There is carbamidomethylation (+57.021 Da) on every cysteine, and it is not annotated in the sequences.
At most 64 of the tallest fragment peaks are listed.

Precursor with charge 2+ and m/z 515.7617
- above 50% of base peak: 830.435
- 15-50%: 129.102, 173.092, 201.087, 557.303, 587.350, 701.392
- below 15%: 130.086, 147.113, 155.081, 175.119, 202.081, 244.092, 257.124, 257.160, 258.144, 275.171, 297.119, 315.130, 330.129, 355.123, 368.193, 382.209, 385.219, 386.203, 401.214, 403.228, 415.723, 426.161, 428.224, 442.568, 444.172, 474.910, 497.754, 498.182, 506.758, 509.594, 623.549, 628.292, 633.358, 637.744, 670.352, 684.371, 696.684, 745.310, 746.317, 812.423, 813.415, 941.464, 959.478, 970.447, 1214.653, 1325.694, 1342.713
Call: AEENALQQK (99%)
Modifications: none
Formula: C42H71N13O17
Calculated mass: 1029.5091 Da
Share of listed intensity explained: 77%
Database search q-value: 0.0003
Species: Mus musculus
Observed mass: 1029.509 Da
Peaks accounted for:
ion	m/z
y7	830.435
b2	201.087
y6	701.392
a2	173.092
y5	587.350
y1-H2O	129.102
y3	403.228
y1	147.113
y7-NH3	813.415
y2	275.171
y3-NH3	386.203
y7-H2O	812.423
b3	330.129
y3-H2O	385.219
y2-NH3	258.144
precursor-H2O^2	506.758
int. EN	244.092
b5-NH3	498.182
y8-H2O	941.464
y8	959.478
y2-H2O	257.160
b4-H2O	426.161
y6-NH3	684.371
int. ENA-H2O	297.119
y1-NH3	130.086
b4	444.172
b6	628.292
y7^2	415.723
int. ENA	315.130
int. QQ	257.124

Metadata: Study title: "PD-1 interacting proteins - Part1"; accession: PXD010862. Biological source: Mus musculus. Proteolysis: trypsin. Mass spectrometer: Orbitrap Fusion Lumos. The software merged each recognised isotope cluster into one peak at charge 1.